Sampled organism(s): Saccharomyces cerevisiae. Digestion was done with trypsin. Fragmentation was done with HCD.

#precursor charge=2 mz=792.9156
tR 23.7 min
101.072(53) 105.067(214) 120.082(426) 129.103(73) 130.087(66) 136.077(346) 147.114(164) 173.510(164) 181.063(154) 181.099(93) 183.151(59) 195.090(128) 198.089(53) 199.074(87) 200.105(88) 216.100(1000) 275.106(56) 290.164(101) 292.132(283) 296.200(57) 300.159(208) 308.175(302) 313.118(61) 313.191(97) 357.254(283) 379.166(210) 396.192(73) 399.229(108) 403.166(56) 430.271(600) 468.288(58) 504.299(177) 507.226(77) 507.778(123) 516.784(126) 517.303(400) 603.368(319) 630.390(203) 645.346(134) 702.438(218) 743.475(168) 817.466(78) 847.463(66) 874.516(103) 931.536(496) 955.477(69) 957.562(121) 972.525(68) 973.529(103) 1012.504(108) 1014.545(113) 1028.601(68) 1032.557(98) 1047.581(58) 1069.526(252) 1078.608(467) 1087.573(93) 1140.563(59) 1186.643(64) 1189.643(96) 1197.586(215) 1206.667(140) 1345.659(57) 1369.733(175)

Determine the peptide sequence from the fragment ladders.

Precursor m/z = 792.9156, charge = 2+, neutral mass = 1583.817 Da.

In the y series, reading runs from the C-terminus and begins at water plus a proton (19.018):
y1 147.114: +128.096 = K
y? 430.271: +283.157 = residues not identified by this step
y? 517.303: +87.032 = S
y? 630.390: +113.087 = L/I
y? 743.475: +113.085 = L/I
y? 874.516: +131.041 = M
y? 931.536: +57.020 = G
y? 1078.608: +147.072 = F
y? 1206.667: +128.059 = Q
y? 1369.733: +163.066 = Y
Difference between MH+ and the last y ion: 215.09 = a gap that could be N + T, or Q + S

We read the b series from the N-terminus, starting from a proton (1.007):
b2 216.100: +215.093 = a gap that could be N + T, or Q + S
b3 379.166: +163.066 = Y
b4 507.226: +128.060 = Q

These singly charged ions give only part of the sequence: <gap 215.093>YQFGMLLS<gap 283.157>K. L stands for leucine or isoleucine, which have the same mass.

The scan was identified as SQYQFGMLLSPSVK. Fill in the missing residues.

Gap 215.093 -> SQ (215.091)
Gap 283.157 -> PSV (283.153)
The whole peptide comes to 1583.802 Da, against 1583.817 measured.

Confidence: 99%
Assigned peaks: 216.100 -> b2+ | 430.271 -> y4+ | 931.536 -> y9+ | 1078.608 -> y10+ | 120.082 -> imm(F) | 517.303 -> y5+ | 136.077 -> imm(Y) | 292.132 -> int(QY) | 379.166 -> b3+ | 630.390 -> y6+ | 1369.733 -> y12+ | 743.475 -> y7+ | 147.114 -> y1+ | 1206.667 -> y11+ | 874.516 -> y8+ | 1189.643 -> y11-NH3+ | 199.074 -> b2-NH3+ | 507.226 -> b4+ | 129.103 -> y1-H2O+ | 130.087 -> y1-NH3+ | 101.072 -> imm(Q) | 198.089 -> b2-H2O+